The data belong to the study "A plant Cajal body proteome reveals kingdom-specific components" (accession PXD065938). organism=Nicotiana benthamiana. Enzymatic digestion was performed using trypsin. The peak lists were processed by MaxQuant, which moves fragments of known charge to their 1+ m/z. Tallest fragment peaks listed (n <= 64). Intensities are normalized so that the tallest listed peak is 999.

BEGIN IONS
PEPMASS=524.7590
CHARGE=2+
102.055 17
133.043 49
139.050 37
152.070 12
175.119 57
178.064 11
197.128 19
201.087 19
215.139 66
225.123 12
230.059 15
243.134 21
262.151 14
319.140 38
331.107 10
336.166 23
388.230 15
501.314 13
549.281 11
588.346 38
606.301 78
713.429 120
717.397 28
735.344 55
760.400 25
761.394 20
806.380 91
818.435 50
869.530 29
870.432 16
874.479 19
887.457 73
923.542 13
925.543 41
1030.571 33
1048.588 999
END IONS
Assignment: ELAEGTC[Carbamidomethyl]LR, probability 99%
PTMs: carbamidomethylation on C7 | Theoretical neutral mass: 1047.5019 Da | Error: +1.5 ppm | Bond coverage: 5 of 8 | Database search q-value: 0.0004 | Measured neutral mass: 1047.503 Da | Residues the ladder does not order: E1-L2, T6-L8
Annotation:
102.055 a1
133.043 immonium C(cam)
175.119 y1
215.139 a2
225.123 b2-H2O
243.134 b2
549.281 y4
606.301 y5
735.344 y6
806.380 y7